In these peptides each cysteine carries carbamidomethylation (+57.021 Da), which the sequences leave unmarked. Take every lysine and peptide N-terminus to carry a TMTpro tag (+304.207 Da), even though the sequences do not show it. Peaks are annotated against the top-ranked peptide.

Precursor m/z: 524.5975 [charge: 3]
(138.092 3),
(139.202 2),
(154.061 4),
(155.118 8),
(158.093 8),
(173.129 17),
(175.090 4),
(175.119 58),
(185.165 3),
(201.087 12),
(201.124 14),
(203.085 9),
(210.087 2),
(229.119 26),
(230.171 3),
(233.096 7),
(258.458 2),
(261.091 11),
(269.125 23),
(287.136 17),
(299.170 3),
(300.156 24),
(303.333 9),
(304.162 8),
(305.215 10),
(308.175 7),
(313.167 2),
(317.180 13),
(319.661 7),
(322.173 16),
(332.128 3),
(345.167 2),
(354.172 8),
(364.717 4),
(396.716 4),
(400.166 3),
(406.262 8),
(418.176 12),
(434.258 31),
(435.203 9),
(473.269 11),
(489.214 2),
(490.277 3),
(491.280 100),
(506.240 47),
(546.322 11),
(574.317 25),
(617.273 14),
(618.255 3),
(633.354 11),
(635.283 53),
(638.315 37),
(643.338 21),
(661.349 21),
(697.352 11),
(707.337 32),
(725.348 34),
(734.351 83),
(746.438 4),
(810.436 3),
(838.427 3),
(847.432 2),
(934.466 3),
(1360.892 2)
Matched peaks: y1-NH3 158.093, internal SI-CO 173.129, internal AM-CO 175.090, y1 175.119, internal EA 201.087, internal SI 201.124, internal AM 203.085, internal VE 229.119, internal ME-CO 233.096, internal ME 261.091, y2-NH3 287.136, internal VEA 300.156, y2 304.162, intact tag 305.215, internal EAM 332.128, a1 406.262, y3-NH3 418.176, b1 434.258, y3 435.203, b2-H2O 473.269, y4-NH3 489.214, b2 491.280, y4 506.240, b3-CH4SO 574.317, y5-H2O 617.273, y5-NH3 618.255, y5 635.283, b3 638.315, b4-CH4SO 661.349, a4 697.352, b4-H2O 707.337, b4 725.348, y6 734.351, a5 810.436, b5 838.427, y7 847.432, y8 934.466
ID: EGM(+15.99)SIVEAMER (99%)
Modifications: oxidation on M3
Formula: C58[13C]7H111N15[15N]2O23S2
Calculated monoisotopic mass: 1570.7656 Da
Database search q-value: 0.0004
Residues whose order the peaks leave open: none

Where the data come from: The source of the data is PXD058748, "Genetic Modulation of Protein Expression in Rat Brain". Species of origin: Rattus norvegicus. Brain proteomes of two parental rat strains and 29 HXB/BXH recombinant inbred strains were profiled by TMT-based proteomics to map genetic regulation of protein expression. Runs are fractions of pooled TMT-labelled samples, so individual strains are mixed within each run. Sample conditions: material: whole brain. The sample was digested using trypsin. Fragmentation was carried out by HCD, with Orbitrap Fusion as the instrument.